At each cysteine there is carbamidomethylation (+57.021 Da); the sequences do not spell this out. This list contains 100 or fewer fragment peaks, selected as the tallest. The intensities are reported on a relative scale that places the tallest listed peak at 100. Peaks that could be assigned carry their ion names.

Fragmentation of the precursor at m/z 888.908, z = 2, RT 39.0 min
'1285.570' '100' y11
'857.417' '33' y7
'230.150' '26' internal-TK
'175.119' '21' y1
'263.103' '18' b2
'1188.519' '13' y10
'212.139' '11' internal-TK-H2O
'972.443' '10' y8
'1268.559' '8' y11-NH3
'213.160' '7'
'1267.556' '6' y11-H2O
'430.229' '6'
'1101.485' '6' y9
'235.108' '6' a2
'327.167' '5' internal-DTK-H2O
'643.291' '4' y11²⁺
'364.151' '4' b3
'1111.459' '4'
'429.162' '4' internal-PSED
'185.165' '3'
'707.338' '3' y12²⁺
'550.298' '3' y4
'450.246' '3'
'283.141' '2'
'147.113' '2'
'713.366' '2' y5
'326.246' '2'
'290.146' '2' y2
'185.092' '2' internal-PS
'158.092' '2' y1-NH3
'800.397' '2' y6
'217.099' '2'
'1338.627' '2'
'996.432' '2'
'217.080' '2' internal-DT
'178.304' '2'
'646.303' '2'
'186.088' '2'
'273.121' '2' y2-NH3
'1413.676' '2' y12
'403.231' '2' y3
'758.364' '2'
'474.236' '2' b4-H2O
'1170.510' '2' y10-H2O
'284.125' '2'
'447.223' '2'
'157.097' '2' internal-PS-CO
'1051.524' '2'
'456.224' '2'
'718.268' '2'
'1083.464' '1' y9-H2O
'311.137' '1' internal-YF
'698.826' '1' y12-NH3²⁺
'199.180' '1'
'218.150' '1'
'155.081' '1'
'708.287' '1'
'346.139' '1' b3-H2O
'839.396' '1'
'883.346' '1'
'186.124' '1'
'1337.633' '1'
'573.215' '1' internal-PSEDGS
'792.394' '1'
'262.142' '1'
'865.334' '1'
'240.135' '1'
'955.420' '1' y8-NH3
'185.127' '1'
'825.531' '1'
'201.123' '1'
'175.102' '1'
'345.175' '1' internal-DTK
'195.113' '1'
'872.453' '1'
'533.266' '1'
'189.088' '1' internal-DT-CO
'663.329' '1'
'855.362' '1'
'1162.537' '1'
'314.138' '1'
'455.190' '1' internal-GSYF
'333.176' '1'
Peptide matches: {"FDTKPSEDGSYFIDR": "firm"}
Molecular formula: C79H113N19O28; Calculated mass: 1775.8002 Da; Share of listed intensity explained: 80%; Bonds covered: 13 of 14; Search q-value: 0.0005; Order not fixed by the main ion series: F1-D2

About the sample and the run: The sample: organism: Meandrina meandrites; material: coral nubbin (tissue with skeleton). Digestion was done with trypsin. These spectra were measured on Orbitrap Fusion Lumos.